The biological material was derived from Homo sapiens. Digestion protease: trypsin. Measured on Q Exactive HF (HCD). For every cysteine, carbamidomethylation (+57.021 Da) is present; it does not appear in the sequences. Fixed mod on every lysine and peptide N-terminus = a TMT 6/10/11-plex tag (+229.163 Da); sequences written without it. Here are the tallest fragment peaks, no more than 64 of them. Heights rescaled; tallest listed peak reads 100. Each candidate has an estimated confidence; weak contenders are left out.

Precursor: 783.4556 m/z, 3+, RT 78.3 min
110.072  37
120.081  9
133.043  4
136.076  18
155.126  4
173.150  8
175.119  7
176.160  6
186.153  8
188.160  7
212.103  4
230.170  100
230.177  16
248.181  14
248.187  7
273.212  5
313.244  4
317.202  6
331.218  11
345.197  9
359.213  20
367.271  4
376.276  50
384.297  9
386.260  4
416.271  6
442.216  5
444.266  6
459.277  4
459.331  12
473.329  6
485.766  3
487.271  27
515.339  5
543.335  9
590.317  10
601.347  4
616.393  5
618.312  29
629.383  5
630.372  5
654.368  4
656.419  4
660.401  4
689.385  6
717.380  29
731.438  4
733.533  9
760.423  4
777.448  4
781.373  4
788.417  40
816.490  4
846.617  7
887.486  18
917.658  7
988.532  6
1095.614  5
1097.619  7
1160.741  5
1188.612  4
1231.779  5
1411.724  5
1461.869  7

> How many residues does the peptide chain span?
The peptide is 15 residues long.

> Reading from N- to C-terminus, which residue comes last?
K, that is, lysine.

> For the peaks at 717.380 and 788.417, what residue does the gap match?
Measured gap 71.037 versus residue mass 71.037: a match to alanine (A).

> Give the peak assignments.
376.276 [y1], 733.533 [y2], 367.271 [y2 2+], 846.617 [y3], 917.658 [y4], 459.331 [y4 2+], 1160.741 [y6], 1231.779 [y7], 616.393 [y7 2+], 1461.869 [y9], 731.438 [y9 2+], 816.490 [y11 2+], 359.213 [b1], 487.271 [b2], 618.312 [b3], 717.380 [b4], 788.417 [b5], 887.486 [b6], 988.532 [b7], 1188.612 [b9], 515.339 [y5-NH3 2+], 331.218 [a1], 459.277 [a2], 590.317 [a3], 689.385 [a4], 760.423 [a5], 777.448 [parent-H2O 3+], 230.170 [cleaved tag]

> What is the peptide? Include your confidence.
EQMVAVTEANEALKK (confident, 99%)

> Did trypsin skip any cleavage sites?
1 (after K14).